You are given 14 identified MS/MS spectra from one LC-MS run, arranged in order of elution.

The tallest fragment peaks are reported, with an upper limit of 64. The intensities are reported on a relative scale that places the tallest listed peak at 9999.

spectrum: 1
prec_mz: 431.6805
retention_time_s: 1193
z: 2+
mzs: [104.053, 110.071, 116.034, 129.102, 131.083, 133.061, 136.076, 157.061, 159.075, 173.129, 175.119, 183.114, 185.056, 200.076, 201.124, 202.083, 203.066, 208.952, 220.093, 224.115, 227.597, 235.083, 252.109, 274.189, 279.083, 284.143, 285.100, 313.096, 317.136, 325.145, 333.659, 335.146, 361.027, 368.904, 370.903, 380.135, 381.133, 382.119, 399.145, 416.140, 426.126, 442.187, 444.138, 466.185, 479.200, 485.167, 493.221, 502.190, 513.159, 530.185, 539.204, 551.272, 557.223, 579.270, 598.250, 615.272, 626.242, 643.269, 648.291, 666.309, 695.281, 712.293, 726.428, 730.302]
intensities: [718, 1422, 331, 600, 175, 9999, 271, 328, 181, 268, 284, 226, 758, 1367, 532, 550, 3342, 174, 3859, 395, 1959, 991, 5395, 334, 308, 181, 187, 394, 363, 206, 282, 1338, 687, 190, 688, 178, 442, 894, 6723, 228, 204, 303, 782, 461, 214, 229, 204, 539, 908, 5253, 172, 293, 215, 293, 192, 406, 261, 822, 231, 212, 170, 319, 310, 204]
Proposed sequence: NHM(+15.99)MLSN (99%)
Elemental formula: C33H55N11O12S2
Theoretical neutral mass: 861.3473 Da
Peak labels: immonium M 104.053, immonium H 110.071, y1-NH3 116.034, y1 133.061, int. LS-CO 173.129, int. LS-H2O 183.114, int. LS 201.124, y2-H2O 202.083, y2-NH3 203.066, y2 220.093, a2 224.115, b2-NH3 235.083, b2 252.109, int. M(+15.99)M 279.083, int. HM(+15.99) 285.100, b3-CH4SO 335.146, b3-H2O 381.133, b3-NH3 382.119, b3 399.145, int. HM(+15.99)M 416.140, b4-CH4SO 466.185, int. M(+15.99)MLS 479.200, a4 502.190, b4-NH3 513.159, b4 530.185, b5-CH4SO 579.270, a5 615.272, b5-NH3 626.242, b5 643.269, b6-H2O 712.293, b6 730.302

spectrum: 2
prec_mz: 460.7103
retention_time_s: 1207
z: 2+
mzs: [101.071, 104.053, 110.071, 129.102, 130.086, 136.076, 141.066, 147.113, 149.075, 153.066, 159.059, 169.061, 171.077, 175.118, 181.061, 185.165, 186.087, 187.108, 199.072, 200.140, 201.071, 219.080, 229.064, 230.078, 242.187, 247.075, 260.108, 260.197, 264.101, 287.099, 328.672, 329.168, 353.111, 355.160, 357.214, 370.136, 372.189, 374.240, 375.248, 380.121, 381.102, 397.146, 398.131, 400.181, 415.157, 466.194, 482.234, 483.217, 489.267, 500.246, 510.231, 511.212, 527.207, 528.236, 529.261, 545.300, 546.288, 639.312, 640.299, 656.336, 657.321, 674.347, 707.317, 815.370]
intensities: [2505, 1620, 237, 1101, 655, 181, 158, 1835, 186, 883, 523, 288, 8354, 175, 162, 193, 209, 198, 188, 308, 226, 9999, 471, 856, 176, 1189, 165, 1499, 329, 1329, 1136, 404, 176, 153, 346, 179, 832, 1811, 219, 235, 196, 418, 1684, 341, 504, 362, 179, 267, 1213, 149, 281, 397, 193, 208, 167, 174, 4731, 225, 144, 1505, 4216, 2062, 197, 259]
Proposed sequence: DMQGN(+0.98)NIK (95%)
Elemental formula: C36H61N11O15S
Theoretical neutral mass: 919.4069 Da
Peak labels: immonium Q 101.071, immonium M 104.053, y1-H2O 129.102, y1-NH3 130.086, y1 147.113, int. QG 186.087, a2 219.080, b2-H2O 229.064, int. N(+0.98)N 230.078, y2-H2O 242.187, b2 247.075, int. MQ 260.108, y2 260.197, int. GN(+0.98)N 287.099, y6-NH3²⁺ 329.168, y3-NH3 357.214, y3 374.240, int. GN(+0.98)NI 400.181, int. QGN(+0.98)N 415.157, y4 489.267, y5-NH3 529.261, y5 546.288, y6-NH3 657.321, y6 674.347

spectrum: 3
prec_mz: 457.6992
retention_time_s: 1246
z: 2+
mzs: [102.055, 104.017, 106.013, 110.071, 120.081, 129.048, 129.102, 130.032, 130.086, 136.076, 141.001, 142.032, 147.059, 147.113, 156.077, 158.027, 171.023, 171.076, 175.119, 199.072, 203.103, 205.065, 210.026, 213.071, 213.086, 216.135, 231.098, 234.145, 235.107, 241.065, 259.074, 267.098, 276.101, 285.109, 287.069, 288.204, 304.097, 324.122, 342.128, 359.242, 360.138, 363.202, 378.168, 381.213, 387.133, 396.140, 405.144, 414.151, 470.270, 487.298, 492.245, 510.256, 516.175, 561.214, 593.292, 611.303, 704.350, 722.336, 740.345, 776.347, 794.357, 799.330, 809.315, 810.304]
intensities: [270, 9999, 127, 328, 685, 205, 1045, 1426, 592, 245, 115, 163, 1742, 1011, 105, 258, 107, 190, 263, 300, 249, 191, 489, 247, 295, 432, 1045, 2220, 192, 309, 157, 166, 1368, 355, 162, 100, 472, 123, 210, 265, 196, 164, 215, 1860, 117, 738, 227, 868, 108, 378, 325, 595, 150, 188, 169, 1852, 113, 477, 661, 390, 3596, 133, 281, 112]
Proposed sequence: C(+71.04)ETEFSK (90%)
Elemental formula: C38H59N9O15S
Theoretical neutral mass: 913.3851 Da
Peak labels: immonium E 102.055, immonium F 120.081, y1-H2O 129.102, y1-NH3 130.086, a1 147.059, y1 147.113, y2-H2O 216.135, y2 234.145, a2 276.101, b2 304.097, int. ETE-H2O 342.128, int. ETE 360.138, y3-H2O 363.202, int. TEF 378.168, y3 381.213, b3-H2O 387.133, b3 405.144, y4-H2O 492.245, y4 510.256, b4-H2O 516.175, y5-H2O 593.292, y5 611.303, y6-H2O 722.336, y6 740.345

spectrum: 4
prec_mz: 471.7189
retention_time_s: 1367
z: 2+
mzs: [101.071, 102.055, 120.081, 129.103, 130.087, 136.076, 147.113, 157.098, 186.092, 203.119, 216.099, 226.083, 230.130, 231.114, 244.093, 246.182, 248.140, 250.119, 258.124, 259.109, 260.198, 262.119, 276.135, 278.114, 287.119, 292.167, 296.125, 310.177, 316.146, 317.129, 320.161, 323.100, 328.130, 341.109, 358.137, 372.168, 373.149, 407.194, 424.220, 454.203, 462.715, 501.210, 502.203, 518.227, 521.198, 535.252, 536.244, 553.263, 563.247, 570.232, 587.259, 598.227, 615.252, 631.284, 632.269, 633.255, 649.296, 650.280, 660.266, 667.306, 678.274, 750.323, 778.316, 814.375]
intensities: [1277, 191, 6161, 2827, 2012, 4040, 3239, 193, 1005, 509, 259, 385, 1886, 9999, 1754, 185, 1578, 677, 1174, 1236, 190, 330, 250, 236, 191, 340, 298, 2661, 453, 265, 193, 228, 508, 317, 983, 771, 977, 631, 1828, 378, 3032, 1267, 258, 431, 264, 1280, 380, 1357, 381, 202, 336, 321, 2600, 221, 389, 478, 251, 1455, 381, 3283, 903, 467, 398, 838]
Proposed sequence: QFNENYK (99%)
Elemental formula: C42H59N11O14
Theoretical neutral mass: 941.4243 Da
Peak labels: a1 101.071, immonium E 102.055, immonium F 120.081, y1-H2O 129.103, y1-NH3 130.087, immonium Y 136.076, y1 147.113, int. NE-CO 216.099, int. NE-H2O 226.083, int. NE 244.093, a2 248.140, int. NY-CO 250.119, b2-H2O 258.124, b2-NH3 259.109, int. FN 262.119, b2 276.135, int. NY 278.114, y2-H2O 292.167, y2 310.177, int. NEN 358.137, b3-H2O 372.168, b3-NH3 373.149, y3-NH3 407.194, y3 424.220, parent-H2O²⁺ 462.715, b4-H2O 501.210, int. NENY 521.198, y4-H2O 535.252, y4 553.263, b5-H2O 615.252, y5-H2O 649.296, y5-NH3 650.280, y5 667.306, b6-H2O 778.316, y6 814.375

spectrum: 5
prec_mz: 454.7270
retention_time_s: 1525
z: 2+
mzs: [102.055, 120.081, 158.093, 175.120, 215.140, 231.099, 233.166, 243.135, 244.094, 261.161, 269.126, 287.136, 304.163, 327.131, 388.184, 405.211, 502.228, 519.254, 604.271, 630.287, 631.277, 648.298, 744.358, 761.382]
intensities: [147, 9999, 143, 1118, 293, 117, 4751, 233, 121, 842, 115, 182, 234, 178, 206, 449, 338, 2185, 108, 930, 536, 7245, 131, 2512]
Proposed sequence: FLENTER (99%)
Elemental formula: C39H61N11O14
Theoretical neutral mass: 907.4399 Da
Peak labels: immonium E 102.055, immonium F 120.081, y1-NH3 158.093, y1 175.120, int. LE-CO 215.140, int. TE 231.099, a2 233.166, int. LE 243.135, int. EN 244.094, b2 261.161, y2-NH3 287.136, y2 304.163, y3-NH3 388.184, y3 405.211, y4-NH3 502.228, y4 519.254, y5-H2O 630.287, y5-NH3 631.277, y5 648.298, y6-NH3 744.358, y6 761.382

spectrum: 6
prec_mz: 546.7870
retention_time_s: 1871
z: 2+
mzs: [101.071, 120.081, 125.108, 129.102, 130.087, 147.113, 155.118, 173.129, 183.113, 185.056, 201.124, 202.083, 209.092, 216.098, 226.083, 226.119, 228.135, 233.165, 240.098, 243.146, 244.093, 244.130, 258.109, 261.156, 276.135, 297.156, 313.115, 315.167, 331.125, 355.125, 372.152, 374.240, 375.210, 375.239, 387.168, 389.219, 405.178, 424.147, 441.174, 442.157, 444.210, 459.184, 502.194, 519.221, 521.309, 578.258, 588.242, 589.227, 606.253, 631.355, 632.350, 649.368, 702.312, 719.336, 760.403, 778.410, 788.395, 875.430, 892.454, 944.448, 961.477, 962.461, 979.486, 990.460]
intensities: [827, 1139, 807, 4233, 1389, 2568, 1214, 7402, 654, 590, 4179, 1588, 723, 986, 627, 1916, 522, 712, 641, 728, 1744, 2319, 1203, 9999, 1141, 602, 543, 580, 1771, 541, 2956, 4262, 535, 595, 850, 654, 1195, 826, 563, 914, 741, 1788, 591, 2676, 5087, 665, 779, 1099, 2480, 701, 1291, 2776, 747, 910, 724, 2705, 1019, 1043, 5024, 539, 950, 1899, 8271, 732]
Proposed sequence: LSNEQFINK (99%)
Elemental formula: C48H77N13O16
Theoretical neutral mass: 1091.5611 Da
Peak labels: immonium Q 101.071, immonium F 120.081, y1-H2O 129.102, y1-NH3 130.087, y1 147.113, a2 173.129, b2-H2O 183.113, b2 201.124, int. SN 202.083, int. NE-CO 216.098, int. NE-H2O 226.083, int. IN 228.135, int. EQ-H2O 240.098, y2-H2O 243.146, int. NE 244.093, y2-NH3 244.130, int. EQ 258.109, y2 261.156, int. QF 276.135, b3-H2O 297.156, int. SNE-H2O 313.115, b3 315.167, int. SNE 331.125, int. NEQ 372.152, y3 374.240, int. EQF-H2O 387.168, int. QFI 389.219, int. EQF 405.178, b4 444.210, int. SNEQ 459.184, int. NEQF 519.221, y4 521.309, y5 649.368, b6-NH3 702.312, b6 719.336, y6-H2O 760.403, y6 778.410, y7-NH3 875.430, y7 892.454, y8-H2O 961.477, y8-NH3 962.461, y8 979.486

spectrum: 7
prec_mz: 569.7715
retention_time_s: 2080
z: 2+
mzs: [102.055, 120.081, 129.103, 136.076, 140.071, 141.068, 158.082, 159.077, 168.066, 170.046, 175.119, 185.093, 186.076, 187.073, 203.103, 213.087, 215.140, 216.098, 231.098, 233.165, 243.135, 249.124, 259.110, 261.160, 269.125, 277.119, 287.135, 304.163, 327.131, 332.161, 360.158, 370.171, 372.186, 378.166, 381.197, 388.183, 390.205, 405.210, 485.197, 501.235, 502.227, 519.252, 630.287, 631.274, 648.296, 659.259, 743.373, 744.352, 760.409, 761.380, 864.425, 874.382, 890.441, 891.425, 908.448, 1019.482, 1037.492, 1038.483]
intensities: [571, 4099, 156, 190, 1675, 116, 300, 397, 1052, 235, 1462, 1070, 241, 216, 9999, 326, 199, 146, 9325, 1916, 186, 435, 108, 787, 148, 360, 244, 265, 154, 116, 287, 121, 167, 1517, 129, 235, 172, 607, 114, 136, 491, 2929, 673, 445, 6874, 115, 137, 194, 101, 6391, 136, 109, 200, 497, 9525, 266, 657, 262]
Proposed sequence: TEFLENTER (99%)
Elemental formula: C48H75N13O19
Theoretical neutral mass: 1137.5302 Da
Peak labels: immonium E 102.055, immonium F 120.081, y1 175.119, a2 203.103, b2-H2O 213.087, int. LE-CO 215.140, int. NT 216.098, b2 231.098, int. FL-CO 233.165, int. LE 243.135, int. EF-CO 249.124, int. EF-H2O 259.110, int. FL 261.160, int. EF 277.119, y2-NH3 287.135, y2 304.163, b3-H2O 360.158, y6-H2O²⁺ 372.186, b3 378.166, y6²⁺ 381.197, y3-NH3 388.183, int. EFL 390.205, y3 405.210, y4-NH3 502.227, y4 519.252, y5-H2O 630.287, y5-NH3 631.274, y5 648.296, y6-H2O 743.373, y6-NH3 744.352, y6 761.380, y7-H2O 890.441, y7-NH3 891.425, y7 908.448, y8-H2O 1019.482, y8 1037.492

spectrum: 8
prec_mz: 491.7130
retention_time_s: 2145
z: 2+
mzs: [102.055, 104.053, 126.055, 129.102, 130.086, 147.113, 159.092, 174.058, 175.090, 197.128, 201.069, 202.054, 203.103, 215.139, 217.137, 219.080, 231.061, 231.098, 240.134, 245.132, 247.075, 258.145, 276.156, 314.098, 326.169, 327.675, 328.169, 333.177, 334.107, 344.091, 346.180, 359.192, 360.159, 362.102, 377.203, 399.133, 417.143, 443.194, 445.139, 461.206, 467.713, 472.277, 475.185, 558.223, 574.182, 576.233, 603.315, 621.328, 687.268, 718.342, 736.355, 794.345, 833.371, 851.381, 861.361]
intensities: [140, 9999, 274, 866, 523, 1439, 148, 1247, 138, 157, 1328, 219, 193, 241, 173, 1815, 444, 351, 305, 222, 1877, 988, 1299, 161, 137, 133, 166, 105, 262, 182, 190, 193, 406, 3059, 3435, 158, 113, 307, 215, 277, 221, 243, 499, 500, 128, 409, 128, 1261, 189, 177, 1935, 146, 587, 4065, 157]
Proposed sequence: MDDMLTEK (99%)
Elemental formula: C39H67N9O16S2
Theoretical neutral mass: 981.4147 Da
Peak labels: immonium E 102.055, immonium M 104.053, y1-H2O 129.102, y1-NH3 130.086, y1 147.113, int. LT-H2O 197.128, int. TE-CO 203.103, int. LT 215.139, int. ML-CO 217.137, a2 219.080, int. DD 231.061, int. TE 231.098, int. ML 245.132, b2 247.075, y2-H2O 258.145, y2 276.156, int. MLT-H2O 328.169, a3 334.107, b3-H2O 344.091, int. MLT 346.180, y3-H2O 359.192, int. DML 360.159, b3 362.102, y3 377.203, int. DMLT 461.206, y4-H2O 472.277, int. DDML 475.185, y5-H2O 603.315, y5 621.328, y6-H2O 718.342, y6 736.355, y7-H2O 833.371, y7 851.381

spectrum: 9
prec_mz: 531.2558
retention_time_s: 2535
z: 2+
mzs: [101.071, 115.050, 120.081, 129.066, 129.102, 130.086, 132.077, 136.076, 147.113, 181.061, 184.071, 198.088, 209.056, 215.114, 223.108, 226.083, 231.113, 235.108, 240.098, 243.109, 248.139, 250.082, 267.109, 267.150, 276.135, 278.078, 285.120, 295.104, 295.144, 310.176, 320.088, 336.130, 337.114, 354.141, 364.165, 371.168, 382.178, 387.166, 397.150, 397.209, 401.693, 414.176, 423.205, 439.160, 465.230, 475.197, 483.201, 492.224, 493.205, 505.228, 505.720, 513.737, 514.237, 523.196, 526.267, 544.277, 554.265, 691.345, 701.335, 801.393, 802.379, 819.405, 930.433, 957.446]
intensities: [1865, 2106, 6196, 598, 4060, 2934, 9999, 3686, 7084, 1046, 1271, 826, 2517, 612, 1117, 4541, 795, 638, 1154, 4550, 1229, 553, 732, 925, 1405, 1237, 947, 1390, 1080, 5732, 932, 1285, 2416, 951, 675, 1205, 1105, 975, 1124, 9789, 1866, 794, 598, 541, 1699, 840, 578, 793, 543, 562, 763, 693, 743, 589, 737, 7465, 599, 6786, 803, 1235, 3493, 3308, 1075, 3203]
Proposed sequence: NQQFFSYK (99%)
Elemental formula: C50H68N12O14
Theoretical neutral mass: 1060.4978 Da
Peak labels: immonium Q 101.071, immonium F 120.081, y1-H2O 129.102, y1-NH3 130.086, immonium Y 136.076, y1 147.113, a2 215.114, b2-NH3 226.083, int. FS 235.108, b2 243.109, int. QF-CO 248.139, int. FF-CO 267.150, int. QF 276.135, int. FF 295.144, y2 310.176, b3-NH3 354.141, int. FFS-H2O 364.165, b3 371.168, int. FFS 382.178, y3 397.209, y6-NH3²⁺ 401.693, int. QFF 423.205, y7-H2O²⁺ 465.230, y4-H2O 526.267, y4 544.277, y5 691.345, y6-H2O 801.393, y6-NH3 802.379, y6 819.405, y7-NH3 930.433

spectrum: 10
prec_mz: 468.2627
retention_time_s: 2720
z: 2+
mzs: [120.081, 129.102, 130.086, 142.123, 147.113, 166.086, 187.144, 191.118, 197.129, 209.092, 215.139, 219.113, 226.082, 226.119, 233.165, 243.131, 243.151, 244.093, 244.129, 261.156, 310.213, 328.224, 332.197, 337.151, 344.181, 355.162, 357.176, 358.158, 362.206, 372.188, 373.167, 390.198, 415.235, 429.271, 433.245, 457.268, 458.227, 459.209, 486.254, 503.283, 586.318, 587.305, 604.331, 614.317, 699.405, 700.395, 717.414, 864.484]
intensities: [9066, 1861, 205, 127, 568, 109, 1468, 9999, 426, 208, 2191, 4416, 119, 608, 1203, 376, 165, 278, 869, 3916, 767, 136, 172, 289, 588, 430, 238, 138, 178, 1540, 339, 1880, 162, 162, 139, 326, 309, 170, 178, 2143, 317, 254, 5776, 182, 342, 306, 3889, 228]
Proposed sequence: AFITLENK (99%)
Elemental formula: C43H70N10O13
Theoretical neutral mass: 934.5124 Da
Peak labels: immonium F 120.081, y1-H2O 129.102, y1-NH3 130.086, y1 147.113, int. IT-CO 187.144, a2 191.118, int. IT-H2O 197.129, int. IT 215.139, b2 219.113, int. EN-H2O 226.082, int. EN 244.093, y2-NH3 244.129, y2 261.156, int. ITL-H2O 310.213, int. ITL 328.224, b3 332.197, int. TLE 344.181, int. LEN 357.176, int. FIT 362.206, y3-H2O 372.188, y3 390.198, b4-H2O 415.235, b4 433.245, int. ITLE 457.268, int. TLEN 458.227, y4-NH3 486.254, y4 503.283, y5-H2O 586.318, y5-NH3 587.305, y5 604.331, y6-H2O 699.405, y6-NH3 700.395, y6 717.414, y7 864.484

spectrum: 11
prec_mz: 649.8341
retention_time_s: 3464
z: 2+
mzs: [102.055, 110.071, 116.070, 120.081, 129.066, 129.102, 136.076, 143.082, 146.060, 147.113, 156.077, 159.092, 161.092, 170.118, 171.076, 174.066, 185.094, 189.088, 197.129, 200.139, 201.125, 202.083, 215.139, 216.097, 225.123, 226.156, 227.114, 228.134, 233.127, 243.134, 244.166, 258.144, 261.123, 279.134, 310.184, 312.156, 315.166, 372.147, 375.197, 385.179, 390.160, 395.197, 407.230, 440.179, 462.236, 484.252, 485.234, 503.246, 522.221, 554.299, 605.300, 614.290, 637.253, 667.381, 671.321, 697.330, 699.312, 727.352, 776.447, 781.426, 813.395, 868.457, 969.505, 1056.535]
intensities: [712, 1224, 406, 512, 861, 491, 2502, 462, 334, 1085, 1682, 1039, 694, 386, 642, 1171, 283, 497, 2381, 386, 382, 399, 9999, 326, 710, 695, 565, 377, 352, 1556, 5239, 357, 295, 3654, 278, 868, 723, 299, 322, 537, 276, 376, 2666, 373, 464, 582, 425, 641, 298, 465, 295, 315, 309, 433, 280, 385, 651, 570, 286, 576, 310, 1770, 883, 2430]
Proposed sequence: EISTSNLFYPK (99%)
Elemental formula: C60H91N13O19
Theoretical neutral mass: 1297.6554 Da
Peak labels: a1 102.055, immonium F 120.081, y1-H2O 129.102, immonium Y 136.076, y1 147.113, int. ST-CO 161.092, int. ST-H2O 171.076, int. ST 189.088, int. NL-CO 200.139, int. IS 201.125, int. SN 202.083, a2 215.139, b2-H2O 225.123, y2-H2O 226.156, int. NL 228.134, int. YP-CO 233.127, b2 243.134, y2 244.166, int. YP 261.123, b3-H2O 312.156, int. SNL 315.166, int. STSN 390.160, y3 407.230, int. SNLF 462.236, y4 554.299, y5 667.381, y6 781.426, y7 868.457, y8 969.505, y9 1056.535

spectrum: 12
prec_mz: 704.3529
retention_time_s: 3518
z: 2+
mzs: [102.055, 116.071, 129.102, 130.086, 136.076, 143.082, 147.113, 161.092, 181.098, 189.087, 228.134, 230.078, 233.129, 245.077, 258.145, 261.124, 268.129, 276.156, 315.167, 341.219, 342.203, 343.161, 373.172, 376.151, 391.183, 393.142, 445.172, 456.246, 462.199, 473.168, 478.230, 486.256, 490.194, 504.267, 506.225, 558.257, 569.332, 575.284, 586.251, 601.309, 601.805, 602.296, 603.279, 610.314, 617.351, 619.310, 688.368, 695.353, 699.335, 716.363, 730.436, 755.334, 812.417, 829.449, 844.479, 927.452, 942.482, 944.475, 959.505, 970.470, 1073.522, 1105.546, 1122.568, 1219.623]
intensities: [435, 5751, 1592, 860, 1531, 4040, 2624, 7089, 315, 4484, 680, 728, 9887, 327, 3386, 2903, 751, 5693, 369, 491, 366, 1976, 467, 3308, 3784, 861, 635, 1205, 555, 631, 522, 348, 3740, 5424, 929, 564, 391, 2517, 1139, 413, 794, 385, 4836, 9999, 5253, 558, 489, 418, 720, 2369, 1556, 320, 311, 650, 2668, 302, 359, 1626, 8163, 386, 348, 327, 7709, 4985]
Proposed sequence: STPYN(+0.98)NIILDEK (98%)
Elemental formula: C62H98N14O23
Theoretical neutral mass: 1406.6929 Da
Peak labels: immonium E 102.055, y1-H2O 129.102, y1-NH3 130.086, immonium Y 136.076, y1 147.113, a2 161.092, b2 189.087, int. NI 228.134, int. N(+0.98)N 230.078, int. PY-CO 233.129, int. DE 245.077, a3 258.145, int. PY 261.124, b3-H2O 268.129, y2 276.156, int. NII 341.219, int. ILD 342.203, int. N(+0.98)NI 343.161, y3-H2O 373.172, int. PYN(+0.98) 376.151, y3 391.183, int. YN(+0.98)N 393.142, int. N(+0.98)NII 456.246, y4-H2O 486.256, int. PYN(+0.98)N 490.194, y4 504.267, int. YN(+0.98)NI 506.225, y10-H2O²⁺ 601.309, y10-NH3²⁺ 601.805, int. PYN(+0.98)NI 603.279, y10²⁺ 610.314, y5 617.351, parent-H2O²⁺ 695.353, int. PYN(+0.98)NII 716.363, y6 730.436, y7 844.479, y8-NH3 942.482, y8 959.505, y9-NH3 1105.546, y9 1122.568, y10 1219.623

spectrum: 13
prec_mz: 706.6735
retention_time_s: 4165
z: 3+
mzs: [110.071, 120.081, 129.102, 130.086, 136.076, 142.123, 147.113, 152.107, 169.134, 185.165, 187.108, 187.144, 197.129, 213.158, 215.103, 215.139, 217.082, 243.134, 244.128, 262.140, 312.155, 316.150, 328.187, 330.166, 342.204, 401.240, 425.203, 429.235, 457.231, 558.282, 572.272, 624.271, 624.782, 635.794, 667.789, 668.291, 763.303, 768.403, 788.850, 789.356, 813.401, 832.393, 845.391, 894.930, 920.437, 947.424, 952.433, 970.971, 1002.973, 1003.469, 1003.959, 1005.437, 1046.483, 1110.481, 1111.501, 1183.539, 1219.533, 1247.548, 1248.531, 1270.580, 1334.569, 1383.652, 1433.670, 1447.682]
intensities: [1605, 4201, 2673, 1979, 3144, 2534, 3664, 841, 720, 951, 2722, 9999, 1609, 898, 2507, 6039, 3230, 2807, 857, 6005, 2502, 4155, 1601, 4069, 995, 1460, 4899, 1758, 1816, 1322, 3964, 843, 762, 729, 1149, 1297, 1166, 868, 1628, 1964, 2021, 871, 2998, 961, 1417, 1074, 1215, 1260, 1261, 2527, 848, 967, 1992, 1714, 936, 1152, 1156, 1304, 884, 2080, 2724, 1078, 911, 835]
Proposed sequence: ITDVLELSHYDM(+15.99)IFYDK (99%)
Elemental formula: C97H144N20O31S
Theoretical neutral mass: 2117.0027 Da
Peak labels: immonium H 110.071, immonium F 120.081, y1-H2O 129.102, y1-NH3 130.086, immonium Y 136.076, y1 147.113, int. VL-CO 185.165, int. DV-CO 187.108, a2 187.144, b2-H2O 197.129, int. VL 213.158, int. DV 215.103, b2 215.139, int. TD 217.082, int. LE 243.134, y2-H2O 244.128, y2 262.140, b3-H2O 312.155, int. TDV 316.150, int. DVL 328.187, b3 330.166, int. VLE 342.204, a4 401.240, y3 425.203, b4 429.235, int. DVLE 457.231, y4 572.272, y9²⁺ 624.271, y10-CH4SO²⁺ 635.794, y10²⁺ 667.789, y10²⁺ M+1 668.291, y12²⁺ 788.850, y12²⁺ M+1 789.356, y13-CH4SO²⁺ 813.401, y6 832.393, y13²⁺ 845.391, y14²⁺ 894.930, y7 947.424, y15²⁺ 952.433, y16-CH4SO²⁺ 970.971, y16²⁺ 1002.973, y16²⁺ M+1 1003.469, y8-CH4SO 1046.483, y8 1110.481, y9-CH4SO 1183.539, y9 1247.548, y10-CH4SO 1270.580, y10 1334.569, y11-CH4SO 1383.652, b12 1433.670

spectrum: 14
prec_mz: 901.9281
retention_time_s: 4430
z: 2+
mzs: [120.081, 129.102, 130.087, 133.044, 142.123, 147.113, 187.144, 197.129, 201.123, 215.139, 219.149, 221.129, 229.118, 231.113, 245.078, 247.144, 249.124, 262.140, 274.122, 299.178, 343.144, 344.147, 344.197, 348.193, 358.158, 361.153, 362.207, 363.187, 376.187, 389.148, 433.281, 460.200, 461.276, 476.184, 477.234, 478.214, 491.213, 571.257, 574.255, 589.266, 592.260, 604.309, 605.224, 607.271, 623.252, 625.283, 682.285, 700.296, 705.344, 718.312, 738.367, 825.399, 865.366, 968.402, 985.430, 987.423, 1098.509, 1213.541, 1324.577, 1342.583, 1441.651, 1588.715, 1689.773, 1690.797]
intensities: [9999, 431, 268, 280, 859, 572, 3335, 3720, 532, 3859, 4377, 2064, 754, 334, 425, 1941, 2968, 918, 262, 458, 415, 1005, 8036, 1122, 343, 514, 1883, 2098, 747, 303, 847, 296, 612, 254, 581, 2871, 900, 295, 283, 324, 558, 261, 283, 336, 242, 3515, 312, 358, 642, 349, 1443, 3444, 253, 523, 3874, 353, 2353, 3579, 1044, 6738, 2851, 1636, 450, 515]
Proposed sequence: ITFVEDLC(+57.02)SLFDTDK (99%)
Elemental formula: C80H123N17O28S
Theoretical neutral mass: 1801.8444 Da
Peak labels: immonium F 120.081, y1-H2O 129.102, y1-NH3 130.087, immonium C(cam) 133.044, y1 147.113, a2 187.144, b2-H2O 197.129, int. SL 201.123, b2 215.139, int. FV-CO 219.149, int. TF-CO 221.129, int. VE 229.118, int. TF-H2O 231.113, int. ED 245.078, int. FV 247.144, int. TF 249.124, y2 262.140, int. LC(+57.02) 274.122, int. LC(+57.02)S-H2O 343.144, int. VED 344.147, b3-H2O 344.197, int. TFV 348.193, int. LC(+57.02)S 361.153, b3 362.207, y3 363.187, int. FVE 376.187, int. DLC(+57.02) 389.148, a4 433.281, y4-H2O 460.200, b4 461.276, int. DLC(+57.02)S 476.184, int. TFVE 477.234, y4 478.214, int. FVED 491.213, y10²⁺ 607.271, y5 625.283, b6 705.344, y6 738.367, y7 825.399, y8-NH3 968.402, y8 985.430, y9 1098.509, y10 1213.541, y11-H2O 1324.577, y11 1342.583, y12 1441.651, y13 1588.715, y14 1689.773

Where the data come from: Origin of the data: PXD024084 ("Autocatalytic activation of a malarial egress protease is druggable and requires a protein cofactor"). Species of origin: Plasmodium falciparum 3D7. The study examines how the malaria parasite egress protease SERA6 is activated at egress. Internally HA-tagged SERA6 (SERA6-mTAP) was immunoprecipitated from schizonts sampled over the course of egress. Coomassie-stained gel bands were analysed by peptide mapping to define the processed SERA6 species and co-purifying proteins. Schizont lysates were immunoprecipitated with anti-HA magnetic beads, separated by SDS-PAGE, and Coomassie bands were excised and digested in-gel with trypsin. Nano-LC on a C18 EasySpray column, DDA on an Orbitrap Fusion Lumos. Sample conditions: material: schizonts (in human erythrocytes); extract: anti-HA immunoprecipitate, SDS-PAGE gel band; fraction: gel band I. Cleaved with trypsin. Instrument and fragmentation method: Orbitrap Fusion Lumos, HCD.